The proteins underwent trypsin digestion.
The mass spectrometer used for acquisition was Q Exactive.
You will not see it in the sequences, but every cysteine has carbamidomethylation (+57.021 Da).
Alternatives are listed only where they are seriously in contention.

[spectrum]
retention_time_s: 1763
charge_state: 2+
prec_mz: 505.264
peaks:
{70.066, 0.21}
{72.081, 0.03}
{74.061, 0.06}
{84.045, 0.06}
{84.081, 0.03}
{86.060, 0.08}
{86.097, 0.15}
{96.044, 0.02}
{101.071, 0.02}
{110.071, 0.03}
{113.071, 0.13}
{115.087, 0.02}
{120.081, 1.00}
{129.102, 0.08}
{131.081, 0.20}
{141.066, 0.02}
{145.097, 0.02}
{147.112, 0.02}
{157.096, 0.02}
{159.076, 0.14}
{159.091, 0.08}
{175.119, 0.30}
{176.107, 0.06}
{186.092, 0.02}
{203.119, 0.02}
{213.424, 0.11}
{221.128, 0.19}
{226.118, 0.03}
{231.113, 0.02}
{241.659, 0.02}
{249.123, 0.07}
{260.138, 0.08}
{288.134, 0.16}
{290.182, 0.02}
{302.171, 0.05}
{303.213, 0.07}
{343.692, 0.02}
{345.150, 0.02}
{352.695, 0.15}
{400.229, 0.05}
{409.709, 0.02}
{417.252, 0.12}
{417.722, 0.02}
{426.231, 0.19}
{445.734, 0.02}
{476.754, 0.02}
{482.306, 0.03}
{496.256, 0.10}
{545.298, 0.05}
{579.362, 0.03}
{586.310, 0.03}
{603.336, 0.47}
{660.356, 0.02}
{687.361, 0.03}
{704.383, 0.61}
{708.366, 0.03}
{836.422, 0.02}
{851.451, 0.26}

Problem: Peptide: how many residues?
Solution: The peptide has 8 residues.

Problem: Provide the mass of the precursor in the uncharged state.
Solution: Computed: 1008.513 Da. Method: (m/z − 1.00728) × 2.

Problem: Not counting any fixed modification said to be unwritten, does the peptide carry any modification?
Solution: Nope.

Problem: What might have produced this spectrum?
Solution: GTFTWNKR (prob. 0.99)

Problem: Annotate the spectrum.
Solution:
* 175.119 = y1
* 303.213 = y2
* 417.252 = y3
* 603.336 = y4
* 302.171 = y4^2
* 704.383 = y5
* 352.695 = y5^2
* 851.451 = y6
* 426.231 = y6^2
* 476.754 = y7^2
* 159.076 = b2
* 400.229 = y3-NH3
* 586.310 = y4-NH3
* 687.361 = y5-NH3
* 343.692 = y5-H2O^2
* 141.066 = b2-H2O
* 288.134 = b3-H2O
* 131.081 = a2
* 496.256 = prec-H2O^2
* 221.128 = internal TF-CO
* 231.113 = internal TF-H2O
* 249.123 = internal TF
* 74.061 = imm T
* 84.081 = imm K-NH3
* 120.081 = imm F
* 159.091 = imm W

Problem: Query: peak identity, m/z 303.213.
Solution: The peak at m/z 303.213 is assigned to y2, which represents the last 2 residues (KR), charge 1+.

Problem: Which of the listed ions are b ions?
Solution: b2.